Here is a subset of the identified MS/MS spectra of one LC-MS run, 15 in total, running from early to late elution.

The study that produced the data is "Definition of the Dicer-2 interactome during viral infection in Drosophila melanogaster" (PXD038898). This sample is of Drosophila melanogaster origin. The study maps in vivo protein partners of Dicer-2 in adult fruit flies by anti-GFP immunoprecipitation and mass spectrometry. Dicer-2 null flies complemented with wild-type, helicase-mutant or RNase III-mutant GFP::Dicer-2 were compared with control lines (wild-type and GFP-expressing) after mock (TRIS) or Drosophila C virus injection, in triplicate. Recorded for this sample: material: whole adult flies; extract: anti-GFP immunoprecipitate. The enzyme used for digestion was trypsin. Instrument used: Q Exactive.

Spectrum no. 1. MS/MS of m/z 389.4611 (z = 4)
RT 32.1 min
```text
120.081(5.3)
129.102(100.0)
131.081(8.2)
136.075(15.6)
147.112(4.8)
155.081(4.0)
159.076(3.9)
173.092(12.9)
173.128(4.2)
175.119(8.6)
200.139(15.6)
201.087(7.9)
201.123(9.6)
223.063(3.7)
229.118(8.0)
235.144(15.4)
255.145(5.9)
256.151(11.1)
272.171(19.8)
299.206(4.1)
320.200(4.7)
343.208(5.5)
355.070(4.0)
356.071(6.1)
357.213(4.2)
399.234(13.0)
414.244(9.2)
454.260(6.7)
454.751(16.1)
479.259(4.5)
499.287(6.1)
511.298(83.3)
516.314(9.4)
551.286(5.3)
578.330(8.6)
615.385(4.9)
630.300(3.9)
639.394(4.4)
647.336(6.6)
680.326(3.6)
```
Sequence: AKVESDQSAKPAAPR
Conf.: confident, 99%
Theoretical neutral mass: 1553.8162 Da
Matched intensity: 51%
Observed mass: 1553.815 Da
Fragment matches: 175.119 -> y1, 272.171 -> y2, 343.208 -> y3, 414.244 -> y4, 511.298 -> y5, 256.151 -> y5^2+, 639.394 -> y6, 320.200 -> y6^2+, 399.234 -> y8^2+, 200.139 -> b2, 299.206 -> b3, 255.145 -> y2-17, 454.260 -> y9-18^2+, 454.751 -> y9-17^2+, 131.081 -> int SA-28, 159.076 -> int SA, 201.123 -> int VE-28, 229.118 -> int VE, 357.213 -> int KVE

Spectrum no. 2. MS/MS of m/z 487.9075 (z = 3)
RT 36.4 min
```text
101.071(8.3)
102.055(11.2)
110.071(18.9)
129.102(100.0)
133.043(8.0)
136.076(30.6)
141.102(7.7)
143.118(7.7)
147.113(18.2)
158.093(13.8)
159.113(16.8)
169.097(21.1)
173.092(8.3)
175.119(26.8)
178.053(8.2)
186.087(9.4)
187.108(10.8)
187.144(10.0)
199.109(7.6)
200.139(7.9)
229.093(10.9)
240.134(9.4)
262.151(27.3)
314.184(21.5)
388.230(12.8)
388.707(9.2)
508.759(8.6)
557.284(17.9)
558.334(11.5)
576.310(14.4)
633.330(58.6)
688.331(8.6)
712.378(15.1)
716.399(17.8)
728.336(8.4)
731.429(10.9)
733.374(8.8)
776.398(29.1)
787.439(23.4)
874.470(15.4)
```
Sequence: NAYPAEKDNVNAR
Conf.: probable, 90%
Theoretical neutral mass: 1460.7008 Da
Matched intensity: 18%
Organism: Drosophila melanogaster
Observed mass: 1460.701 Da
Fragment matches: 175.119 -> y1, 688.331 -> y6, 508.759 -> y9^2+, 557.284 -> y10^2+, 186.087 -> b2, 158.093 -> a2, 102.055 -> imm E, 136.076 -> imm Y

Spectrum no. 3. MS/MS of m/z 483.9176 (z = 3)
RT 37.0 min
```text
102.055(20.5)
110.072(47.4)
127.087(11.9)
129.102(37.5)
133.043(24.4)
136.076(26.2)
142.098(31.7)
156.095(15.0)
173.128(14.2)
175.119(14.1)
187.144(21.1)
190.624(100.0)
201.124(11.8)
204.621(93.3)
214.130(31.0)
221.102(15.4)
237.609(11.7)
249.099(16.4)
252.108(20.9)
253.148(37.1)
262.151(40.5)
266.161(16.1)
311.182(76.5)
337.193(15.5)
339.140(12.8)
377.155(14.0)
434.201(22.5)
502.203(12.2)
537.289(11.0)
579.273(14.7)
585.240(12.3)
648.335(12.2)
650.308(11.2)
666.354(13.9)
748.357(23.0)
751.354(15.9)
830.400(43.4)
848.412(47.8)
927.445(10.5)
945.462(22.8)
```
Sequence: RGPPPPPTASESTR
Conf.: confident, 99%
Theoretical neutral mass: 1448.7372 Da
Matched intensity: 43%
Observed mass: 1448.731 Da
Fragment matches: 175.119 -> y1, 579.273 -> y5, 650.308 -> y6, 751.354 -> y7, 848.412 -> y8, 945.462 -> y9, 214.130 -> b2, 311.182 -> b3, 156.095 -> b3^2+, 204.621 -> b4^2+, 253.148 -> b5^2+, 830.400 -> y8-18, 927.445 -> y9-18, 102.055 -> imm E

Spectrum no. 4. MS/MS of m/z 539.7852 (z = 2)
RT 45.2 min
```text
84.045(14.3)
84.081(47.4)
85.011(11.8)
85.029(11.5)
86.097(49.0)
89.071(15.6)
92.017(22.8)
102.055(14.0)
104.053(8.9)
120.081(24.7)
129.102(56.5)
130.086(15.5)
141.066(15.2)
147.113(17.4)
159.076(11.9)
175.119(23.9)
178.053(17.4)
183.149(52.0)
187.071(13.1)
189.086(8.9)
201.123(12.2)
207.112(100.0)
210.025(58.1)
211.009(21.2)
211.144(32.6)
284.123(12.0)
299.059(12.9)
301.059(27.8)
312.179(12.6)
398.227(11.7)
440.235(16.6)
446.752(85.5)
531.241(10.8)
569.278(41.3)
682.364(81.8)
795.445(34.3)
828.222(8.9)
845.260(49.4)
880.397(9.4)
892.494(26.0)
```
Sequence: ADPLLEQHR
Conf.: confident, 99%
Theoretical neutral mass: 1077.5567 Da
Matched intensity: 40%
Organism: Drosophila melanogaster
Observed mass: 1077.556 Da
Fragment matches: 175.119 -> y1, 312.179 -> y2, 440.235 -> y3, 569.278 -> y4, 682.364 -> y5, 795.445 -> y6, 398.227 -> y6^2+, 892.494 -> y7, 446.752 -> y7^2+, 187.071 -> b2, 284.123 -> b3, 159.076 -> a2, 84.045 -> imm E-18, 86.097 -> imm L/I, 102.055 -> imm E

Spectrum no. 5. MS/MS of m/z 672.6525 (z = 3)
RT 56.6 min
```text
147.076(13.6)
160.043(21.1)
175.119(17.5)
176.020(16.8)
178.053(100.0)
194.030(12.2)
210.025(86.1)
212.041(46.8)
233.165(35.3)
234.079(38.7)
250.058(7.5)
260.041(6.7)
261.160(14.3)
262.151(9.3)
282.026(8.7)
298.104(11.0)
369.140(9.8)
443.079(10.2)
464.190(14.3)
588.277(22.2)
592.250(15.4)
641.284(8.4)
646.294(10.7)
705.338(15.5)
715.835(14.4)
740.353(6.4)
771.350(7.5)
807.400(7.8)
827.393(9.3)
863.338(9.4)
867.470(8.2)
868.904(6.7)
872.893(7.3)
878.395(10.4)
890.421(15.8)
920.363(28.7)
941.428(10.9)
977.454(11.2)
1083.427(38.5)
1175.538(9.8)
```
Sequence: LGTGQESPAPHNSVSYESR
Conf.: confident, 99%
Theoretical neutral mass: 2014.9344 Da
Matched intensity: 17%
Organism: Drosophila melanogaster
Observed mass: 2014.936 Da
Fragment matches: 175.119 -> y1, 262.151 -> y2, 641.284 -> y5, 740.353 -> y6, 827.393 -> y7, 941.428 -> y8, 1175.538 -> y10, 588.277 -> y10^2+, 715.835 -> y13^2+, 872.893 -> y16^2+, 771.350 -> y14-18^2+, 868.904 -> b17-18^2+

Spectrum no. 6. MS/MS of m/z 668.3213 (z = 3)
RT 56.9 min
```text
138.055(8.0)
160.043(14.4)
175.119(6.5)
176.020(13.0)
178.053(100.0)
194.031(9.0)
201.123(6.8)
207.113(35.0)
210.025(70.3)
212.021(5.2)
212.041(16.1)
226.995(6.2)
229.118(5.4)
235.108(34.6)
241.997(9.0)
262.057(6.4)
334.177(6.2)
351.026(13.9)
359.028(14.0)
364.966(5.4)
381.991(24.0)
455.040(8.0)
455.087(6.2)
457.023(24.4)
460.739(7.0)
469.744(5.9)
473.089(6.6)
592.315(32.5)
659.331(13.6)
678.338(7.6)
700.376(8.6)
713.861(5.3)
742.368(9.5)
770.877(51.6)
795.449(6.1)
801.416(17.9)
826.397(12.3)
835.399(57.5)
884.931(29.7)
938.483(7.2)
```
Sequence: AYVEGGAGDGENAPVTPSRR
Conf.: probable, 90%
Theoretical neutral mass: 2001.9504 Da
Matched intensity: 42%
Observed mass: 2001.942 Da
Fragment matches: 175.119 -> y1, 592.315 -> y11^2+, 678.338 -> y13^2+, 713.861 -> y14^2+, 742.368 -> y15^2+, 770.877 -> y16^2+, 835.399 -> y17^2+, 884.931 -> y18^2+, 235.108 -> b2, 334.177 -> b3, 795.449 -> y7-17, 826.397 -> y17-18^2+, 207.113 -> a2, 201.123 -> int VT, 229.118 -> int VE

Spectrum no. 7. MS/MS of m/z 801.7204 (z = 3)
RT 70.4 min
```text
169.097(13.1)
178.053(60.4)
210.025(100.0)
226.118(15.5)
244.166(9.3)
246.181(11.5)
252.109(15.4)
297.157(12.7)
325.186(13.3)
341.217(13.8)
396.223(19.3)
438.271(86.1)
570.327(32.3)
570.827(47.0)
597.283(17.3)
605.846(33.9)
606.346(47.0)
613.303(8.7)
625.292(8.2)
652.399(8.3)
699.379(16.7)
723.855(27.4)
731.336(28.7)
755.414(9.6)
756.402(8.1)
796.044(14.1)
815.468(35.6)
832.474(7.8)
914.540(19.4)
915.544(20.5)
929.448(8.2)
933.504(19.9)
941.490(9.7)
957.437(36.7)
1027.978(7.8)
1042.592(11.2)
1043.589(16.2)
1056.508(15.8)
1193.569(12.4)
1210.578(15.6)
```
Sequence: RGLGGGDGSAEPGVHDQNPEGLQR
Conf.: probable, 90%
Theoretical neutral mass: 2402.1323 Da
Matched intensity: 20%
Organism: Drosophila melanogaster
Observed mass: 2402.139 Da
Fragment matches: 699.379 -> y6, 941.490 -> y8, 1056.508 -> y9, 1193.569 -> y10, 597.283 -> y10^2+, 723.855 -> y13^2+, 613.303 -> b7, 957.437 -> b11, 1210.578 -> b14, 929.448 -> a11, 796.044 -> parent-17^3+

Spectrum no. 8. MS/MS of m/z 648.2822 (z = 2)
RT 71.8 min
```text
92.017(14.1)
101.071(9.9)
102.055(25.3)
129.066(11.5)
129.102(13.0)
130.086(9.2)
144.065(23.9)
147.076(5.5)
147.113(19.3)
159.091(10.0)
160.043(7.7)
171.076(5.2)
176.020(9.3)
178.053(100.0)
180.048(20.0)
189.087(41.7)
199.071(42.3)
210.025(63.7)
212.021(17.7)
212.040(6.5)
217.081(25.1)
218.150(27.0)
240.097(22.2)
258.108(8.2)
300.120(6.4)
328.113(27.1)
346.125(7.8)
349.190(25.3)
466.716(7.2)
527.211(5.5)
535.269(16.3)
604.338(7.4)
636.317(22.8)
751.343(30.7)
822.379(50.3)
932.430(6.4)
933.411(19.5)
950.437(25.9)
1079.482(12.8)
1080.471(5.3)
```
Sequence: DTEQADTWMAK
Conf.: confident, 99%
Theoretical neutral mass: 1294.5500 Da
Matched intensity: 63%
Organism: Drosophila melanogaster
Observed mass: 1294.550 Da
Fragment matches: 147.113 -> y1, 218.150 -> y2, 349.190 -> y3, 535.269 -> y4, 636.317 -> y5, 751.343 -> y6, 822.379 -> y7, 950.437 -> y8, 1079.482 -> y9, 217.081 -> b2, 346.125 -> b3, 129.102 -> y1-18, 130.086 -> y1-17, 932.430 -> y8-18, 933.411 -> y8-17, 466.716 -> y8-18^2+, 199.071 -> b2-18, 328.113 -> b3-18, 527.211 -> b5-18, 189.087 -> a2, 240.097 -> int EQ-18, 258.108 -> int EQ, 101.071 -> imm Q, 102.055 -> imm E, 159.091 -> imm W

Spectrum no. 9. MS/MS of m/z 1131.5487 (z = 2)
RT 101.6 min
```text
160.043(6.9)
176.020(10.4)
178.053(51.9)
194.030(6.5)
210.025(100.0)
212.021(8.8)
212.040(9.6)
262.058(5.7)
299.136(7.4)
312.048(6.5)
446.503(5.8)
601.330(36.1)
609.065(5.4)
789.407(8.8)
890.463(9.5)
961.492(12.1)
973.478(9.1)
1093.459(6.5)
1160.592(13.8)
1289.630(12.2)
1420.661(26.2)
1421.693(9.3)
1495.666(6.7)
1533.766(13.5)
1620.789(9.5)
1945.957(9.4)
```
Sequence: GASTPDLSIMEAQATSTPQGATK
Conf.: probable, 90%
Theoretical neutral mass: 2261.0845 Da
Matched intensity: 41%
Observed mass: 2261.083 Da
Fragment matches: 601.330 -> y6, 789.407 -> y8, 890.463 -> y9, 961.492 -> y10, 1160.592 -> y12, 1289.630 -> y13, 1420.661 -> y14, 1533.766 -> y15, 1620.789 -> y16, 1945.957 -> y19, 973.478 -> b10, 299.136 -> b4-18

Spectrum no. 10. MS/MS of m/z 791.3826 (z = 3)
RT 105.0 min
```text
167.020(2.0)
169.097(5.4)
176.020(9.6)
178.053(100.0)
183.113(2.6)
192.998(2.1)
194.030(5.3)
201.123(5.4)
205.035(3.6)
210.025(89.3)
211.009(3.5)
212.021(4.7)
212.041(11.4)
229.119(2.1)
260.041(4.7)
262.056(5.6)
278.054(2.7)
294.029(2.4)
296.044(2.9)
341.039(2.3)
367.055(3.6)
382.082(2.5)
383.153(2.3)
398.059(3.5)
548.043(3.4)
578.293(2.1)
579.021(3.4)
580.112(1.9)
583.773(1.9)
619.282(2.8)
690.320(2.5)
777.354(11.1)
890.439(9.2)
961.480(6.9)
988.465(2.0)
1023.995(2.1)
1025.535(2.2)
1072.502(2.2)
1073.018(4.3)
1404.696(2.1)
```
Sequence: EVPAAEDEKTNNLALSAEEWR
Conf.: probable, 90%
Theoretical neutral mass: 2371.1292 Da
Matched intensity: 14%
Organism: Drosophila melanogaster
Observed mass: 2371.126 Da
Fragment matches: 619.282 -> y4, 690.320 -> y5, 777.354 -> y6, 890.439 -> y7, 961.480 -> y8, 988.465 -> y17^2+, 1023.995 -> y18^2+, 1072.502 -> y19^2+, 229.119 -> b2, 583.773 -> b11-18^2+, 201.123 -> a2

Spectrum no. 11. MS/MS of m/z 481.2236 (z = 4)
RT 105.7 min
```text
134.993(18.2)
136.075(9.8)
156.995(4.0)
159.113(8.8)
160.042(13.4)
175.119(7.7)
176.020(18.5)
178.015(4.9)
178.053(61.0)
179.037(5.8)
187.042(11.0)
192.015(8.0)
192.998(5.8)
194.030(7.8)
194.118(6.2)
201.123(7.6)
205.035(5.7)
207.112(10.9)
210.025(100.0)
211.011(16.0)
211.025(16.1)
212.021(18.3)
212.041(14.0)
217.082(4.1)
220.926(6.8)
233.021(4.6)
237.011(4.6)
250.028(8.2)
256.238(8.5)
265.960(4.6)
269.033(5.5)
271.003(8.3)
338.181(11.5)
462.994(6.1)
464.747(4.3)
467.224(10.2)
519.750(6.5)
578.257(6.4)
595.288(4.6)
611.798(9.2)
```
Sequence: KFDEFQKDMASQEYR
Conf.: probable, 90%
Theoretical neutral mass: 1920.8676 Da
Matched intensity: 11%
Organism: Drosophila melanogaster
Observed mass: 1920.865 Da
Fragment matches: 175.119 -> y1, 338.181 -> y2, 467.224 -> y3, 595.288 -> y4, 519.750 -> b8^2+, 578.257 -> y4-17, 136.075 -> imm Y

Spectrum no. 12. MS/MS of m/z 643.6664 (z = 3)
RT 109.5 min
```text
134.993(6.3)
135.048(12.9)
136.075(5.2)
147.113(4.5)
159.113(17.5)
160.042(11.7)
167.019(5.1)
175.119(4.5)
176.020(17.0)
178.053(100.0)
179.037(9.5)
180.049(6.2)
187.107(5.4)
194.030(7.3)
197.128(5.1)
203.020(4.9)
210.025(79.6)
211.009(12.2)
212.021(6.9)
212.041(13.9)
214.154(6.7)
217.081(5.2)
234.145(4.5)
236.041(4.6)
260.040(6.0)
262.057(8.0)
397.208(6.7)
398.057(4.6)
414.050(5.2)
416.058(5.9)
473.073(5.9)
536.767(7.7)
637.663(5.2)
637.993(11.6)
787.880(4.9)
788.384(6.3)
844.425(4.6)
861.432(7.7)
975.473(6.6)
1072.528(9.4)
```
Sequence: QLLHVEHPNSDEILER
Conf.: probable, 90%
Theoretical neutral mass: 1927.9752 Da
Matched intensity: 16%
Organism: Drosophila melanogaster
Observed mass: 1927.977 Da
Fragment matches: 175.119 -> y1, 861.432 -> y7, 975.473 -> y8, 1072.528 -> y9, 536.767 -> y9^2+, 787.880 -> y13^2+, 844.425 -> y14^2+, 214.154 -> a2, 637.663 -> parent-18^3+, 637.993 -> parent-17^3+, 788.384 -> y13^2+ isotope

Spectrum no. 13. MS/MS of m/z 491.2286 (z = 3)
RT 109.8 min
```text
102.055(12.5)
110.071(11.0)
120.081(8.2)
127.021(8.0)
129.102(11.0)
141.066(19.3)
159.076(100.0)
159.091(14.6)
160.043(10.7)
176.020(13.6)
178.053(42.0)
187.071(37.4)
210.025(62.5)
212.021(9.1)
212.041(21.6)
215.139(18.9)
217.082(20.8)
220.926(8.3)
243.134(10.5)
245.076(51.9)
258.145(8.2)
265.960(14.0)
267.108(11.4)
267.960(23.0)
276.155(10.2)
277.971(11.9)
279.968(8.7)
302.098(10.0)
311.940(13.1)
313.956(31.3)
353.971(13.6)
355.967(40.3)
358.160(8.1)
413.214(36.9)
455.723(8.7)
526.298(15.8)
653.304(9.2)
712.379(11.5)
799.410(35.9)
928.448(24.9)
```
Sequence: DADELESWIHEK
Conf.: confident, 99%
Theoretical neutral mass: 1470.6627 Da
Matched intensity: 43%
Organism: Drosophila melanogaster
Observed mass: 1470.664 Da
Fragment matches: 276.155 -> y2, 413.214 -> y3, 526.298 -> y4, 712.379 -> y5, 799.410 -> y6, 928.448 -> y7, 187.071 -> b2, 302.098 -> b3, 129.102 -> y1-18, 258.145 -> y2-18, 455.723 -> y7-18^2+, 159.076 -> a2, 358.160 -> int DEL, 102.055 -> imm E, 110.071 -> imm H, 159.091 -> imm W

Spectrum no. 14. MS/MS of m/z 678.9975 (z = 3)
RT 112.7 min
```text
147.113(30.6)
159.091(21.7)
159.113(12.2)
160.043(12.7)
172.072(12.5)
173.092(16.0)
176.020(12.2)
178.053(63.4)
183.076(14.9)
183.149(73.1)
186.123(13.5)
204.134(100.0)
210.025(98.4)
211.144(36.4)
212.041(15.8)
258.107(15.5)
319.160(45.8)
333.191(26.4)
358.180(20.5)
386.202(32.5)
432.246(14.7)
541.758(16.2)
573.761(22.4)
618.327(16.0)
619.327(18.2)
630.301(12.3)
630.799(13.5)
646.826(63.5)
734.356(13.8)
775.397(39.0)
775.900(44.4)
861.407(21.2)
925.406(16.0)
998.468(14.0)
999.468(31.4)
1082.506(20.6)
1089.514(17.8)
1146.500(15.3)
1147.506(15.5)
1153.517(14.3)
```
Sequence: EAGNNPSEEQLKEYIWK
Conf.: probable, 90%
Theoretical neutral mass: 2033.9694 Da
Matched intensity: 19%
Observed mass: 2033.971 Da
Fragment matches: 147.113 -> y1, 333.191 -> y2, 775.397 -> y12^2+, 258.107 -> b3, 183.076 -> b2-18, 173.092 -> a2, 159.091 -> imm W, 775.900 -> y12^2+ isotope

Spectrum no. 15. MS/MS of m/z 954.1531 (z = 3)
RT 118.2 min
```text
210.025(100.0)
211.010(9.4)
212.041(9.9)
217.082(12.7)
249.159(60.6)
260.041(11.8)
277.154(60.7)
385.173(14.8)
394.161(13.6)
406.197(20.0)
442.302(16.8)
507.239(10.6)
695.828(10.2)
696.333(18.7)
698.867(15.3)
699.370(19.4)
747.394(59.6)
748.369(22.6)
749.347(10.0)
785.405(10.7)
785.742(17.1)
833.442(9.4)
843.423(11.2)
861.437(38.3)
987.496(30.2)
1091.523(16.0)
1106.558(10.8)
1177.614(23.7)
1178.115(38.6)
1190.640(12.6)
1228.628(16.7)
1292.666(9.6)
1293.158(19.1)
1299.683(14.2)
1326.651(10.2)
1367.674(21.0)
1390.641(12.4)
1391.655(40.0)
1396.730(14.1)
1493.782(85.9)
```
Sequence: IYETPETEYKIPPPSKPLDDLSEAK
Conf.: probable, 90%
Theoretical neutral mass: 2859.4430 Da
Matched intensity: 55%
Observed mass: 2859.437 Da
Fragment matches: 987.496 -> y9, 1299.683 -> y12, 1396.730 -> y13, 698.867 -> y13^2+, 1493.782 -> y14, 747.394 -> y14^2+, 1177.614 -> y21^2+, 1292.666 -> y23^2+, 277.154 -> b2, 406.197 -> b3, 507.239 -> b4, 1367.674 -> b11, 249.159 -> a2, 217.082 -> int SE, 394.161 -> int YET, 699.370 -> y13^2+ isotope, 1178.115 -> y21^2+ isotope, 1293.158 -> y23^2+ isotope